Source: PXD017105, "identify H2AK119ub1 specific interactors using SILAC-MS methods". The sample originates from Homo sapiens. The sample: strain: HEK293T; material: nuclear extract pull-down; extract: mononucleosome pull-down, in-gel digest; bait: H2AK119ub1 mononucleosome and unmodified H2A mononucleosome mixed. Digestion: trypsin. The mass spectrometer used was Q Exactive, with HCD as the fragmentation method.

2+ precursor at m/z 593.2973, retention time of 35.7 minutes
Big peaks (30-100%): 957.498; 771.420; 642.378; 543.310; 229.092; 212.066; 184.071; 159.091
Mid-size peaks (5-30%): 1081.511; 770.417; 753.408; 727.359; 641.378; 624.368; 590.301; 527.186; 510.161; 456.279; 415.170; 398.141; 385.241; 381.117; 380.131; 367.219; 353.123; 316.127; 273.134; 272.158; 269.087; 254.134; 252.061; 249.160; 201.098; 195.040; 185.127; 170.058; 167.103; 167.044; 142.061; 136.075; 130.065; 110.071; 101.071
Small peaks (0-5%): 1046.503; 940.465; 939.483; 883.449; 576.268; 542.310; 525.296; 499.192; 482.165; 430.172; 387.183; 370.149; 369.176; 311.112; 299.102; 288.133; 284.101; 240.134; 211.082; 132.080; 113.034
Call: NNWEVSALSR(+10.01)
Assignment confidence: almost certain
Modified residues: a heavy SILAC label on R10; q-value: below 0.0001; Order not shown by the fragments: none
Marked peaks:
imm W 159.091
y1 185.127
a2 201.098
b2-H2O 211.082
b2-NH3 212.066
b2 229.092
y2 272.158
WE-CO internal 288.133
WE internal 316.127
y3 385.241
EVSA internal 387.183
b3-NH3 398.141
b3 415.170
NWE internal 430.172
y4 456.279
y5-H2O 525.296
b4-NH3 527.186
y5 543.310
y6-H2O 624.368
y6 642.378
y7-H2O 753.408
y7 771.420
y8-H2O 939.483
y8-NH3 940.465
y8 957.498